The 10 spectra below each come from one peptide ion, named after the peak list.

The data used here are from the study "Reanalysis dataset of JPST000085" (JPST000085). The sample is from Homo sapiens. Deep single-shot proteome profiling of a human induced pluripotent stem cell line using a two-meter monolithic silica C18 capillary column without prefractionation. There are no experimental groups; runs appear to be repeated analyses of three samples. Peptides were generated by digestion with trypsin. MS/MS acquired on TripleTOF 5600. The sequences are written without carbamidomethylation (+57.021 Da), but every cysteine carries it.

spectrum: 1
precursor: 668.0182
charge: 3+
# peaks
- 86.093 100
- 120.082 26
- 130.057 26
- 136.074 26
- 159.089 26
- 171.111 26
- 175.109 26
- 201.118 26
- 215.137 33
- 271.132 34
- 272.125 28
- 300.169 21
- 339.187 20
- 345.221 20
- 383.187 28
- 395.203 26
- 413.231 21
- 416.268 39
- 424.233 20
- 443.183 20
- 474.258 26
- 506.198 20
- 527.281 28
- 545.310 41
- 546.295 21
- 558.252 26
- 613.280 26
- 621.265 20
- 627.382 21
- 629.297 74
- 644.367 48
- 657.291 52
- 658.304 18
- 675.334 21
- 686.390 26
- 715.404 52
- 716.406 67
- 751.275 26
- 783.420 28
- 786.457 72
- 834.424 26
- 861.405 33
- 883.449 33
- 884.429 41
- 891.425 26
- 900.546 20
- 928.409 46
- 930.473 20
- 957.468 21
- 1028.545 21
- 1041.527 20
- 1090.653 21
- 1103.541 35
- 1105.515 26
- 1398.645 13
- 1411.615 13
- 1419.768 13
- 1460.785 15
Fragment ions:
m/z 120.082: immonium F
m/z 272.125: internal EAA
m/z 345.221: y3
m/z 416.268: y4
m/z 545.310: y5
m/z 644.367: y6
m/z 715.404: y7
m/z 786.457: y8
m/z 861.405: b8
m/z 957.468: b9-NH3
m/z 1103.541: b10
Top hit: LVSQDNFGLELAAVEAAVR
Confidence: high
Close rivals: nothing close
Modified residues: none; Backbone bonds with an ion: 8 of 18; Protein's organism: Homo sapiens

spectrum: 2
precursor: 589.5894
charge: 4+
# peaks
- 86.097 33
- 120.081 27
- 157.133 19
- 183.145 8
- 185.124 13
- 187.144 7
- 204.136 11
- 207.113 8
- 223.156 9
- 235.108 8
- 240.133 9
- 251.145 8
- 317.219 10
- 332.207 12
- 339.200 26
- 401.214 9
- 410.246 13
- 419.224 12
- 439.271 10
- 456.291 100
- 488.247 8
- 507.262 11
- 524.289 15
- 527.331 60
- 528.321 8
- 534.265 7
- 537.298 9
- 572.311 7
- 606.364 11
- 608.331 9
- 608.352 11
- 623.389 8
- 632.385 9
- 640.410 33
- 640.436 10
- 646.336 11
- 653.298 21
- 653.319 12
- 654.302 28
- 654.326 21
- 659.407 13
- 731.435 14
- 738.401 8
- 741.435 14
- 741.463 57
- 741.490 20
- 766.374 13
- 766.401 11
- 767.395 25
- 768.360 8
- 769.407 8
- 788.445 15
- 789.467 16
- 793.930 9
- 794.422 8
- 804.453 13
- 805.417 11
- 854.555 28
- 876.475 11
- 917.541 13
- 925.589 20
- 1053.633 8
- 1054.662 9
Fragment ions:
m/z 86.097: immonium L/I
m/z 120.081: immonium F
m/z 157.133: a2
m/z 207.113: internal SF-CO
m/z 235.108: internal SF
m/z 240.133: internal APA
m/z 339.200: internal PIQ
m/z 401.214: b4-H2O
m/z 419.224: b4
m/z 439.271: y4-NH3
m/z 456.291: y4
m/z 527.331: y5
m/z 537.298: internal PTPIQ
m/z 623.389: y6-NH3
m/z 632.385: y12++
m/z 640.410: y6
m/z 731.435: y14++
m/z 741.463: y7
m/z 805.417: b8-H2O
m/z 854.555: y8
m/z 876.475: b9-H2O
m/z 925.589: y9
m/z 1053.633: y10
Top hit: ALSFLGFSAPTPIQALTLAPAIR
Confidence: high
Close rivals: nothing close
Modified residues: none; Backbone bonds with an ion: 10 of 22; Protein's organism: Homo sapiens

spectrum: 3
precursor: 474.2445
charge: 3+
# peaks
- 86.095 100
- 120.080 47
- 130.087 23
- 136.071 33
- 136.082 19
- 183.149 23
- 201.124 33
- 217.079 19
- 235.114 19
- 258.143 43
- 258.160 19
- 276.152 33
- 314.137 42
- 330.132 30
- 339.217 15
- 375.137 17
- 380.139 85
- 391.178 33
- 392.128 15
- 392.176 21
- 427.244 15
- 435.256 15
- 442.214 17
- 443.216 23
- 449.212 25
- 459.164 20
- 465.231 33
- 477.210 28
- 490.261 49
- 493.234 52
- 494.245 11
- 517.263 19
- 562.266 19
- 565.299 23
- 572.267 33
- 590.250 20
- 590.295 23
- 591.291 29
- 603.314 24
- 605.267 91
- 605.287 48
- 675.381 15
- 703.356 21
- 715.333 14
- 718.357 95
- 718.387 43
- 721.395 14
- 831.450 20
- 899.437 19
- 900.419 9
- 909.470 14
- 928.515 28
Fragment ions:
m/z 86.095: immonium L/I
m/z 130.087: y1-NH3
m/z 217.079: b2
m/z 258.143: y2-H2O
m/z 276.152: y2
m/z 380.139: b3
m/z 391.178: y3
m/z 392.176: internal DYI
m/z 465.231: a4
m/z 493.234: b4
m/z 572.267: b5-H2O
m/z 605.287: y5
m/z 703.356: b6
m/z 718.357: y6
m/z 831.450: y7
m/z 928.515: y8
Top hit: TDYIPLLDVDEK
Confidence: very high
Close rivals: nothing close
Modified residues: none; Backbone bonds with an ion: 8 of 11; Protein's organism: Homo sapiens

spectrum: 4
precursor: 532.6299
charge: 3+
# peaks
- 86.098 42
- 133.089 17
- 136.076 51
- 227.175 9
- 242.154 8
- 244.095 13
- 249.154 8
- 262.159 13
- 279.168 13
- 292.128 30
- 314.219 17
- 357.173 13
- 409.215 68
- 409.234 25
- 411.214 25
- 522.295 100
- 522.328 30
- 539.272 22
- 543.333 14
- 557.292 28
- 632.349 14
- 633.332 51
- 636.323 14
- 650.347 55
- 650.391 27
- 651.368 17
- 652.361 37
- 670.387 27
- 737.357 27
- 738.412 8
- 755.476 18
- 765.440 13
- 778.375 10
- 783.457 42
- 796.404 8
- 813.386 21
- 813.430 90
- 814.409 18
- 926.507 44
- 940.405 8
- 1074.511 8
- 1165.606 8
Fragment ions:
m/z 86.098: immonium L/I
m/z 136.076: immonium Y
m/z 227.175: internal LL
m/z 242.154: b2
m/z 292.128: internal YQ
m/z 357.173: b3
m/z 409.215: y3
m/z 522.295: y4
m/z 539.272: b5-H2O
m/z 557.292: b5
m/z 632.349: y5-H2O
m/z 633.332: y5-NH3
m/z 652.361: b6-H2O
m/z 670.387: b6
m/z 765.440: b7-H2O
m/z 783.457: b7
m/z 796.404: y6-NH3
m/z 813.430: y6
m/z 926.507: y7
Top hit: IQDLSLLYQLFSR
Confidence: very high
Close rivals: nothing close
Modified residues: none; Backbone bonds with an ion: 7 of 12; Protein's organism: Homo sapiens

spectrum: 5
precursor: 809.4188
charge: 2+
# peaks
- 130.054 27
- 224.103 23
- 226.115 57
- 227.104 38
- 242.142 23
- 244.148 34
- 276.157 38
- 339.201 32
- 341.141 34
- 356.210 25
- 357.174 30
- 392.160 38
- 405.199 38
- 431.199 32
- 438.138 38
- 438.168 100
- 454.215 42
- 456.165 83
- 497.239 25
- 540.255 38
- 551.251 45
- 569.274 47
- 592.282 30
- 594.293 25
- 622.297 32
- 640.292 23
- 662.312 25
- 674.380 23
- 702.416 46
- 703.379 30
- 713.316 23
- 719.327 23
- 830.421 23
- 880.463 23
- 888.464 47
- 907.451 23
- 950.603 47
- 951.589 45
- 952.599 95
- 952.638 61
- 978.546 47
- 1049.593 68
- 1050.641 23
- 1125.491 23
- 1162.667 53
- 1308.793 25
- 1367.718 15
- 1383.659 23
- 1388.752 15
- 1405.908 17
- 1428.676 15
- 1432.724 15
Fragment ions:
m/z 276.157: y2
m/z 405.199: y3
m/z 438.168: b5-H2O
m/z 456.165: b5
m/z 551.251: b6-H2O
m/z 640.292: b7
m/z 702.416: y6
m/z 978.546: y8
m/z 1049.593: y9
m/z 1162.667: y10
Top hit: [-17.0265]-QGADTLAYIALLEEK
Confidence: high
Close rivals: nothing close
Modified residues: cyclisation to pyroglutamate on the N-terminus; Backbone bonds with an ion: 6 of 14; Protein's organism: Homo sapiens

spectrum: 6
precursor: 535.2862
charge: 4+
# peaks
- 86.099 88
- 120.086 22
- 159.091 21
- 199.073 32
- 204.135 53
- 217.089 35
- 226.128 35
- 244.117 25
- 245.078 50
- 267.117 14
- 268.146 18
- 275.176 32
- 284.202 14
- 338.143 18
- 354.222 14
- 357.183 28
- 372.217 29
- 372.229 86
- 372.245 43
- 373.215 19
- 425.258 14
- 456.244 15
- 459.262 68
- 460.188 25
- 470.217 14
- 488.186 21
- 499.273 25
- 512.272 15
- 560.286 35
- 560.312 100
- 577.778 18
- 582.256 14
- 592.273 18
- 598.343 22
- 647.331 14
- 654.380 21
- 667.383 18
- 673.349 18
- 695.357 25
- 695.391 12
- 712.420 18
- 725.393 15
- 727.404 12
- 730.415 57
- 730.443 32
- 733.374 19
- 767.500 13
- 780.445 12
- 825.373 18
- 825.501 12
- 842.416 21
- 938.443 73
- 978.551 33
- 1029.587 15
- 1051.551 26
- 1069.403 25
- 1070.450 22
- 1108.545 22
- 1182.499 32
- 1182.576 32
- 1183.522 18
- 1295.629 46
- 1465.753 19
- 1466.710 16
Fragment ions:
m/z 86.099: immonium L/I
m/z 159.091: immonium W
m/z 204.135: y2
m/z 217.089: a2
m/z 245.078: b2
m/z 275.176: y3
m/z 284.202: internal ILG
m/z 357.183: internal TSPA
m/z 372.229: y4
m/z 459.262: y5
m/z 460.188: a4
m/z 488.186: b4
m/z 560.312: y6
m/z 712.420: y8-H2O
m/z 725.393: y14-NH3++
m/z 730.415: y8
m/z 733.374: b13++
m/z 825.501: y9-H2O
m/z 1295.629: b11
m/z 1465.753: b13
Top hit: DEGWLAEHMLILGITSPAGK
Confidence: high
Close rivals: nothing close
Modified residues: none; Backbone bonds with an ion: 10 of 19; Protein's organism: Homo sapiens

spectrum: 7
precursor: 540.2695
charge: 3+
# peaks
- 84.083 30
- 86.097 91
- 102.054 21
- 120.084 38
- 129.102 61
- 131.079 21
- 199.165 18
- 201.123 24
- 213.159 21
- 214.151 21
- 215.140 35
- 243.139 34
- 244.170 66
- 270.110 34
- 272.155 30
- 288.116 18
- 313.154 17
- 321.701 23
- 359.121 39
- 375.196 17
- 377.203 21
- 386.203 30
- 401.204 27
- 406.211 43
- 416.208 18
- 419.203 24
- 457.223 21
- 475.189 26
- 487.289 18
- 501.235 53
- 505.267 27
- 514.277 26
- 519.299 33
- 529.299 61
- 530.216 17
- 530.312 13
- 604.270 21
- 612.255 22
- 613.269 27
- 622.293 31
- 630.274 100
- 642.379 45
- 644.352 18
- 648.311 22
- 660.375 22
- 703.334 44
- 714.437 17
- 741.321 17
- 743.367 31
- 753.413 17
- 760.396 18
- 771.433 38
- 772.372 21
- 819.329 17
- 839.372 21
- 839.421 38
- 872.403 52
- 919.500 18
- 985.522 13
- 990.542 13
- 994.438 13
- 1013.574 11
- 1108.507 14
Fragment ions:
m/z 86.097: immonium L/I
m/z 129.102: y1-H2O
m/z 215.140: b2
m/z 244.170: y2
m/z 321.701: y6++
m/z 416.208: y4
m/z 529.299: y5
m/z 642.379: y6
Top hit: TLCQFPETLLGDPK
Confidence: high
Close rivals: nothing close
Modified residues: only the fixed ones; Backbone bonds with an ion: 5 of 13; Protein's organism: Homo sapiens

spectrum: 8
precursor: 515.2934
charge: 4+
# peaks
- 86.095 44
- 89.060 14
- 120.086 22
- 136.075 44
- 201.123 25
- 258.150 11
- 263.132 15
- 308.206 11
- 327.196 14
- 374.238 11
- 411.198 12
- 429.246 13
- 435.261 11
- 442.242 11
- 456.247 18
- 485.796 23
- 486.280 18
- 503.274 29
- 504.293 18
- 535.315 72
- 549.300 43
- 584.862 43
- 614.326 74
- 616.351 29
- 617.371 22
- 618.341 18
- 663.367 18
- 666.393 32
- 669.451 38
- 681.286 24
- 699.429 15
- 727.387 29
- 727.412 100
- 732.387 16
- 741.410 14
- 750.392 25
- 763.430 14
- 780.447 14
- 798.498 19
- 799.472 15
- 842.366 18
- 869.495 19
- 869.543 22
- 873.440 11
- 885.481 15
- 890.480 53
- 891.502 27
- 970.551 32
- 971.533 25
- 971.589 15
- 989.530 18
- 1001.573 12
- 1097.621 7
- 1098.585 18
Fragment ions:
m/z 86.095: immonium L/I
m/z 136.075: immonium Y
m/z 201.123: internal VT
m/z 435.261: y8++
m/z 485.796: y9++
m/z 486.280: b8-H2O++
m/z 535.315: y10++
m/z 584.862: y11++
m/z 614.326: b5
m/z 666.393: y12++
m/z 669.451: y6
m/z 727.412: b6
m/z 798.498: y7
m/z 873.440: b7-NH3
m/z 890.480: b7
m/z 970.551: y9
m/z 971.533: b8-H2O
m/z 989.530: b8
Top hit: NTRLEIYVVTAEGLRPVK
Confidence: high
Close rivals: nothing close
Modified residues: none; Backbone bonds with an ion: 8 of 17; Protein's organism: Homo sapiens

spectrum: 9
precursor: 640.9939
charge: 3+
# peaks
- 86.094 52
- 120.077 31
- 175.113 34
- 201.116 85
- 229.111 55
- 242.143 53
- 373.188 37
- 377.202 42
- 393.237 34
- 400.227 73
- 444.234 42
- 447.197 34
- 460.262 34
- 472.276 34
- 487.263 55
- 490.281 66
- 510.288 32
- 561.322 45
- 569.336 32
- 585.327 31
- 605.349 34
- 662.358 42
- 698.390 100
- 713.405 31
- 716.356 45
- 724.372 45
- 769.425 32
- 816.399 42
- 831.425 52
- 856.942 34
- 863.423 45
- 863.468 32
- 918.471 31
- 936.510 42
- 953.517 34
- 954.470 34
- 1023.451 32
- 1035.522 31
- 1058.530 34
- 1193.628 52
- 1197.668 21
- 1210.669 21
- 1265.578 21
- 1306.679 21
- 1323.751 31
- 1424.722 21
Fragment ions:
m/z 86.094: immonium L/I
m/z 120.077: immonium F
m/z 373.188: internal VLC
m/z 400.227: y3
m/z 444.234: b4
m/z 487.263: y4
m/z 716.356: y6
m/z 816.399: b7
m/z 863.423: y7
m/z 1058.530: b9
m/z 1265.578: y10
Top hit: LMAQVLCELFQTSPQR
Confidence: high
Close rivals: nothing close
Modified residues: only the fixed ones; Backbone bonds with an ion: 7 of 15; Protein's organism: Homo sapiens

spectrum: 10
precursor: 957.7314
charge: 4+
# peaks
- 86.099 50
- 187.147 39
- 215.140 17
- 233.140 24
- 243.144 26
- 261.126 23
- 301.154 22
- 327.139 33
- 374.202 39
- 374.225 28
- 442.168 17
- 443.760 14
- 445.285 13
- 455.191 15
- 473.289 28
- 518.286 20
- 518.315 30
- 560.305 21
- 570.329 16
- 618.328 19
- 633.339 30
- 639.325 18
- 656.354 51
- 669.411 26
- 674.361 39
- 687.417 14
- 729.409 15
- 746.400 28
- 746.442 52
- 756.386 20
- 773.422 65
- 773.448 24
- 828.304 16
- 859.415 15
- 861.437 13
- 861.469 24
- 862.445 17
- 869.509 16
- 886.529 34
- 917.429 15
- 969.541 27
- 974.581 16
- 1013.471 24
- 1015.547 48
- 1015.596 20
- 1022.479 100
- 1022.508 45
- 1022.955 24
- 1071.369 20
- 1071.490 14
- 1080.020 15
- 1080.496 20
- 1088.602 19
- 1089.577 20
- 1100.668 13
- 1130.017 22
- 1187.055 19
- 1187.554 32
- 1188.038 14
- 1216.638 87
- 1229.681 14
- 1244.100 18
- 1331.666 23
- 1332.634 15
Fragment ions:
m/z 86.099: immonium L/I
m/z 187.147: a2
m/z 215.140: b2
m/z 301.154: internal VSN
m/z 455.191: internal PNDQ
m/z 518.315: y4
m/z 570.329: b5-H2O
m/z 633.339: y5
m/z 669.411: b6-H2O
m/z 674.361: internal PYLVSN
m/z 687.417: b6
m/z 729.409: y6-NH3
m/z 859.415: y15++
m/z 861.437: y7
m/z 969.541: b9-H2O
m/z 1013.471: y18-H2O++
m/z 1022.479: y18++
m/z 1071.490: y19-NH3++
m/z 1088.602: y9
m/z 1100.668: b10
m/z 1187.055: y21++
m/z 1187.554: y21++ isotope
m/z 1216.638: y11
m/z 1229.681: b11
m/z 1331.666: y12
Top hit: TLPYLVSNVIELLDVDPNDQEEDGANIDLDSQRK
Confidence: high
Close rivals: nothing close
Modified residues: none; Backbone bonds with an ion: 13 of 33; Protein's organism: Homo sapiens